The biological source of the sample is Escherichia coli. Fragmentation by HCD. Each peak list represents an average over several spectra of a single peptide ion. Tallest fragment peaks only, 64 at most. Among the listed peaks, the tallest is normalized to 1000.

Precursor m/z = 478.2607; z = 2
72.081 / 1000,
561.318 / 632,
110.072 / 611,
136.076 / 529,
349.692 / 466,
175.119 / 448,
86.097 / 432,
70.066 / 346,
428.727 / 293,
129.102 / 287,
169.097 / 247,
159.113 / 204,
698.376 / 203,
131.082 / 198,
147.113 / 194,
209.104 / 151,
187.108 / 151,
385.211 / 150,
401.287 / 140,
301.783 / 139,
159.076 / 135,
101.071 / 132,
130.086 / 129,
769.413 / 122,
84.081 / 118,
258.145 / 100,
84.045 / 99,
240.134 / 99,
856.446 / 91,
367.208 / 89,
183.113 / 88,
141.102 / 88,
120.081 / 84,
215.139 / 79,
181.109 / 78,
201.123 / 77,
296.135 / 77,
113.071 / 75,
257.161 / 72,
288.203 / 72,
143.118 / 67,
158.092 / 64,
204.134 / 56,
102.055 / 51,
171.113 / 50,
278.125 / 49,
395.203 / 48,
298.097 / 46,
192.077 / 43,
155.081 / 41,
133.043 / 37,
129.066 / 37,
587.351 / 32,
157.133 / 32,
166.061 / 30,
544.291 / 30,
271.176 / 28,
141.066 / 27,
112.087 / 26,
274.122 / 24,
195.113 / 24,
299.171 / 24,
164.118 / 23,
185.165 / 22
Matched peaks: y1 +R at 175.119, y2 +I at 288.203, y3 +L at 401.287, y4 +C(+57.02) at 561.318, y5 +H at 698.376, y5++ at 349.692, y6 +A at 769.413, y6++ at 385.211, y7 +S at 856.446, y7++ at 428.727, b2 +VS at 187.108, b3 +A at 258.145, b4 +H at 395.203, y1-NH3 at 158.092, y2-NH3 at 271.176, y4-NH3 at 544.291, b2-H2O at 169.097, b3-H2O at 240.134, a2 at 159.113, a4 at 367.208, int. SA-CO at 131.082, int. SA-H2O at 141.066, int. SA at 159.076, int. AH-CO at 181.109, int. AH at 209.104, int. C(+57.02)L at 274.122, int. SAH-H2O at 278.125, int. SAH at 296.135, int. HC(+57.02) at 298.097, immonium V at 72.081, immonium L/I at 86.097, immonium H at 110.072, immonium R-NH3 at 112.087, immonium C(cam) at 133.043
Rank 1: VSAHC(+57.02)LIR (0.99)
Molecular formula: C40H70N14O11S | Explained intensity: 68% | Backbone bonds with an ion: 7 of 7 | From protein: 1,6-anhydro-N-acetylmuramyl-L-alanine amidase AmpD (ampD, P13016) | Position in protein: 72-79